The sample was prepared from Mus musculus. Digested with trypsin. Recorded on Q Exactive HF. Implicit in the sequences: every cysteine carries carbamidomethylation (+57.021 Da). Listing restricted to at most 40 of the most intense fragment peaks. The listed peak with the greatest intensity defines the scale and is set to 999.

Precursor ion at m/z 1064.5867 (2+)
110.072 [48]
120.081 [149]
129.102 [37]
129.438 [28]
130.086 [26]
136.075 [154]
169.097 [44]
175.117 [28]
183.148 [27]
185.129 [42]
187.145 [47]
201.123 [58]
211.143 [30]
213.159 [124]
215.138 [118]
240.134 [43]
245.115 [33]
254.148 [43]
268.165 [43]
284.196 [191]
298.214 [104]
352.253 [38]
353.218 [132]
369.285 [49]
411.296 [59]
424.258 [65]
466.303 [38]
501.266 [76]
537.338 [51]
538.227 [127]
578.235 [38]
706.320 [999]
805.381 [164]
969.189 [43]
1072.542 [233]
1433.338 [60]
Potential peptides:
  VLALLSASSTLPAVVPAGCSSK	90%
Mods: only the fixed ones | Molecular formula: C93H162N24O30S | Calculated mass: 2127.1609 Da | Mass error: -1.0 ppm | Share of listed intensity explained: 69% | From protein: Pogo transposable element with ZNF domain (Pogz, Q8BZH4) | Organism: Mus musculus | Neutral mass: 2127.159 Da | Peptide ends: one end was not made by the enzyme
What each peak is:
706.320,y7
1072.542,y11
284.196,b3
805.381,y8
538.227,y5
213.159,b2
215.138,internal-TL
298.214,internal-LAL
411.296,internal-LALL
201.123,internal-LS
187.145,internal-TL-CO
169.097,internal-PA
268.165,internal-PAV
185.129,internal-LA
129.102,y1-H2O
211.143,internal-LP
183.148,internal-LP-CO
130.086,y1-NH3